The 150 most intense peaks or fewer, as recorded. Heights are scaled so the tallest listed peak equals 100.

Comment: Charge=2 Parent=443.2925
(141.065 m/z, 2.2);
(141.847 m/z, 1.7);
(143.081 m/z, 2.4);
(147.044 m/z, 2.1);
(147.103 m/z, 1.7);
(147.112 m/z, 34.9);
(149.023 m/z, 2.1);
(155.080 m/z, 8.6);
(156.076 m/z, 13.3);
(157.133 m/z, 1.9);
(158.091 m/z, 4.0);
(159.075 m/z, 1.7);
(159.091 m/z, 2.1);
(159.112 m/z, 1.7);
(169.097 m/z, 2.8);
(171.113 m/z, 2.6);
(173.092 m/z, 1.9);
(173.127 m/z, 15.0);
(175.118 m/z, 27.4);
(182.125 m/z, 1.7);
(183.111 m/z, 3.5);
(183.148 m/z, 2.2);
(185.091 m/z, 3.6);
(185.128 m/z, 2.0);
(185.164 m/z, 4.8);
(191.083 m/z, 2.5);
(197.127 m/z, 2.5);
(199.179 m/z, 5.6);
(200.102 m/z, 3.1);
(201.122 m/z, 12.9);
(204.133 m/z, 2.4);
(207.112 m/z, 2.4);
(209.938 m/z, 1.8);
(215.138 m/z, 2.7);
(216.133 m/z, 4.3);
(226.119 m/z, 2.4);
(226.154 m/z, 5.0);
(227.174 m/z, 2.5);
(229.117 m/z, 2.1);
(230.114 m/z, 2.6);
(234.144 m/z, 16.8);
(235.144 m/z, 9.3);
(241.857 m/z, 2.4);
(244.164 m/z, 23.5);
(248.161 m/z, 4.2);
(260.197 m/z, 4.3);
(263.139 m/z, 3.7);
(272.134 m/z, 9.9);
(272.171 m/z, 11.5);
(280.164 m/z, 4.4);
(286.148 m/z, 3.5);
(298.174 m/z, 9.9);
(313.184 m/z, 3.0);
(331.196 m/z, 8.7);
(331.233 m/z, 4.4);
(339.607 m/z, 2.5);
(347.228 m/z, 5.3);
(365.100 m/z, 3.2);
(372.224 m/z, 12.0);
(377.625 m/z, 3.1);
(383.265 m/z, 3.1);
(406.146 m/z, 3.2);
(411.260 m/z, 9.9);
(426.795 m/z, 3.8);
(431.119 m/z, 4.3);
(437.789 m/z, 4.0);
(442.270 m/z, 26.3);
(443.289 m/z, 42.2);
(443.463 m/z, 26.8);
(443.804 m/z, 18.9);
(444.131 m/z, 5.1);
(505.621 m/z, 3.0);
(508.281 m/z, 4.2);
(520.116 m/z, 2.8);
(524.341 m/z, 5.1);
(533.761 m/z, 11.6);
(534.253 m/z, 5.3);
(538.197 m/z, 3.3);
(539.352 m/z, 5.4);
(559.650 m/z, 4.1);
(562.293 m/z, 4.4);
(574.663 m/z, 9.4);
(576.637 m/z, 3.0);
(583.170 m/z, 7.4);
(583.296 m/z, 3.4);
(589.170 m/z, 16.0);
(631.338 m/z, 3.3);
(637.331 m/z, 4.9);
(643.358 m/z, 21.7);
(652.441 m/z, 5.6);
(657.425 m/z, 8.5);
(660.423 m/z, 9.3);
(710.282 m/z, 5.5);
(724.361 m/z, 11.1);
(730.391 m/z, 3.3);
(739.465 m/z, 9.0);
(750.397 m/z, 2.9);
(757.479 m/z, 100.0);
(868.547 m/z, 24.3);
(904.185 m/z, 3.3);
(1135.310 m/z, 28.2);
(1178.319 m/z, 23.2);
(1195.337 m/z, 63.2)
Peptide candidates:
1) KPSIILSK, probability 98%
PTMs: none; Elemental formula: C41H76N10O11; Theoretical neutral mass: 884.5695 Da; Precursor error: +1.1 ppm; Explained intensity: 30%; Bond coverage: 6 of 7; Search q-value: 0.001; From protein: mRNA-decapping enzyme 1A (DCP1A, Q9NPI6); Species: Homo sapiens; Measured neutral mass: 884.570 Da; Order taken from the database: none
Peaks accounted for: 147.112 is y1, 216.133 is y2-18, 226.154 is b2, 234.144 is y2, 280.164 is internal PSI-18, 298.174 is internal PSI, 313.184 is b3, 347.228 is y3, 411.260 is internal PSII, 443.289 is precursor^2, 524.341 is internal PSIIL, 539.352 is b5, 652.441 is b6, 660.423 is y6, 739.465 is b7, 757.479 is y7

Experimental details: Organism: Homo sapiens. Sample details: strain: HCT116; material: cells; treatment: doxorubicin and biotin; dose: doxorubicin 1 µM; biotin 50 µM; time: 24 h; medium: McCoy's 5A with dialyzed FBS; extract: streptavidin enrichment of biotinylated proteins. Proteins were subjected to digestion with trypsin. Which instrument? Q Exactive. Where isotope peaks gave a fragment's charge, it was converted to its singly charged m/z.